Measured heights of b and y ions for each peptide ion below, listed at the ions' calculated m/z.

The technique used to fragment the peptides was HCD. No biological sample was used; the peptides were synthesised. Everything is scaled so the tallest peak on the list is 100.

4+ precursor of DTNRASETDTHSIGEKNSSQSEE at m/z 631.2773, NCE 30
148.060 100 y1
217.082 29 b2
277.103 5 y2
323.151 2 b6++
364.135 6 y3
438.196 2 b8++
487.226 2 b4
495.710 1 b9++
546.234 2 b10++
558.263 6 b5
604.276 2 y11++
614.763 13 b11++
619.617 4 b17+++
626.605 2 y17+++
645.295 6 b6
648.628 4 b18+++
658.279 24 b12++
677.638 5 b19+++
714.821 10 b13++
720.325 13 b20+++
731.328 5 y20+++
743.332 26 b14++
749.335 12 b21+++
769.342 4 y21+++
774.338 8 b7
792.350 16 b22+++
807.853 27 b15++
871.901 5 b16++
875.385 4 b8
928.922 3 b17++
972.438 3 b18++
990.412 15 b9
1091.460 5 b10